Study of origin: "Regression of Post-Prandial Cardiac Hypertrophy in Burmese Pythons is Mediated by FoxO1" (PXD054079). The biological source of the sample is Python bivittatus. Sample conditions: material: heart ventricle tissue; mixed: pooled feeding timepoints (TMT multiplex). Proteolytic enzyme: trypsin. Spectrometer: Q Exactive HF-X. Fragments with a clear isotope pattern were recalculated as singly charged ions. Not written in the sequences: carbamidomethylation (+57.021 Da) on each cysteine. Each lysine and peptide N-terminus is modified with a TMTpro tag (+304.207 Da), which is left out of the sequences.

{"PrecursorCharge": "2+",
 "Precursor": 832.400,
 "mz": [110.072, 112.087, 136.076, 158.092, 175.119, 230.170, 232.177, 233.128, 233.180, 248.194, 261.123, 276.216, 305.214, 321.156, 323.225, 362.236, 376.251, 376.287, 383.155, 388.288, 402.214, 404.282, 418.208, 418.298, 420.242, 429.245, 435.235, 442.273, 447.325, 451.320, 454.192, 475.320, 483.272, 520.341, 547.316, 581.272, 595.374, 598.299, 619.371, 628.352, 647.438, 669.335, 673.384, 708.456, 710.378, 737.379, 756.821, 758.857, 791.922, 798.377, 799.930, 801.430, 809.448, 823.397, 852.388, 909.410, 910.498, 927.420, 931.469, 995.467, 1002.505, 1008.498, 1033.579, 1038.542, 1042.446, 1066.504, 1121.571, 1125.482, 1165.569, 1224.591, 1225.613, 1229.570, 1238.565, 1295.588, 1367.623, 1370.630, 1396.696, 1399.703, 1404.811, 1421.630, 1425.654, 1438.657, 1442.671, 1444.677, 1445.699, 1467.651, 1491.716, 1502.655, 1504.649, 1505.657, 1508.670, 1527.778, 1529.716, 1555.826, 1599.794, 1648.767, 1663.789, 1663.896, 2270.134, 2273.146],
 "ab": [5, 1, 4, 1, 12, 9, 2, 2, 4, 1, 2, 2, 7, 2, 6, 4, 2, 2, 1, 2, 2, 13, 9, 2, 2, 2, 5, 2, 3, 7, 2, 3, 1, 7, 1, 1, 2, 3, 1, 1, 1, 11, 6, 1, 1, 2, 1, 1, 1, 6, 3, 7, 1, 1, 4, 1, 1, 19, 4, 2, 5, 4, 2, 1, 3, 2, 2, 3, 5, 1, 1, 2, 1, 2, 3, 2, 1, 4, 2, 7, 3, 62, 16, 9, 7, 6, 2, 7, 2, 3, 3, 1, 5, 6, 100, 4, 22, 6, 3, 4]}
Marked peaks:
- y1, 175.119
- y3, 435.235
- y4, 598.299
- y5, 669.335
- y6, 798.377
- y7, 927.420
- y8, 1042.446
- b1, 362.236
- b2, 475.320
- b4, 737.379
- b6, 995.467
- b7, 1066.504
- b8, 1229.570
- y1-NH3, 158.092
- y2-NH3, 321.156
- y3-NH3, 418.208
- y4-NH3, 581.272
- y7-H2O, 909.410
- y9-CH4SO, 1125.482
- y10-CH4SO, 1238.565
- b4-CH4SO, 673.384
- b6-CH4SO, 931.469
- b7-CH4SO, 1002.505
- b8-CH4SO, 1165.569
- a2, 447.325
- parent-H2O^2+, 823.397
- parent, 1663.789
- immonium R-NH3, 112.087
- immonium Y, 136.076
- tag ion, 305.214
Sequence: GLM[+15.9949]DEEAYPYR
Assignment confidence: 0.99
Modified residues: oxidation on M3; Chemical formula: C67[13C]7H111N15[15N]2O24S; Calculated mass: 1662.7884 Da; Backbone bonds with an ion: 9 of 10; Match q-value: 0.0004; Organism: Python bivittatus; Precursor neutral mass: 1662.785 Da; Residues whose order the peaks leave open: P9-Y10